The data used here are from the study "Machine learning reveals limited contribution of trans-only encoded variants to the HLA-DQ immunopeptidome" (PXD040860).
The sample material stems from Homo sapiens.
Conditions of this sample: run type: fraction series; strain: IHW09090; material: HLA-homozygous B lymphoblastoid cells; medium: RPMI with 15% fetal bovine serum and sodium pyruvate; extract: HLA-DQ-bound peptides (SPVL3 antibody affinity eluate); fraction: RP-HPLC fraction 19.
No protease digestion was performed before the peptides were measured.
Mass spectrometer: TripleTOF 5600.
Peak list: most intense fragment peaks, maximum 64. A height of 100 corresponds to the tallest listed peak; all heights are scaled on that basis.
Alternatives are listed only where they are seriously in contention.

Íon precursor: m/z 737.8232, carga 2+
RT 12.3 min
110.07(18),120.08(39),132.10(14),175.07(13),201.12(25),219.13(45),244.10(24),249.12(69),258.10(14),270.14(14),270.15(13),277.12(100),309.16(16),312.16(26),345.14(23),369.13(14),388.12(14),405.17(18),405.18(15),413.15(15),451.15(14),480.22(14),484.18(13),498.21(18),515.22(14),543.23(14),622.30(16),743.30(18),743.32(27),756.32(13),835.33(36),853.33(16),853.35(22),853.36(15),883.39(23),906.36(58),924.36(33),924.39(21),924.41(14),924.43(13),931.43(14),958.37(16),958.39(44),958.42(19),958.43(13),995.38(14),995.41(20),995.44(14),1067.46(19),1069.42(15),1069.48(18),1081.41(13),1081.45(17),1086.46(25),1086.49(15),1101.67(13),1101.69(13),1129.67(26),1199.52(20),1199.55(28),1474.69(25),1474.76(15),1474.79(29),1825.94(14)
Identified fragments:
* 132.10 = y1+
* 219.13 = y2+
* 480.22 = y5+
* 622.30 = y7+
* 277.12 = b2+
* 405.18 = b3+
* 853.33 = b7+
* 924.36 = b8+
* 995.41 = b9+
* 201.12 = y2-H2O+
* 835.33 = b7-H2O+
* 906.36 = b8-H2O+
* 249.12 = a2+
* 120.08 = immonium F
Top candidate: FEQEM[Oxidation]ATAASSSSL
Posterior probability: 99%
Mods: oxidation on M5
Precursor mass error: +1.7 ppm
Intensity explained: 36%
Bonds covered: 7 of 13
Observed mass: 1473.632 Da
Order not fixed by the main ion series: F1-E2, E4-T7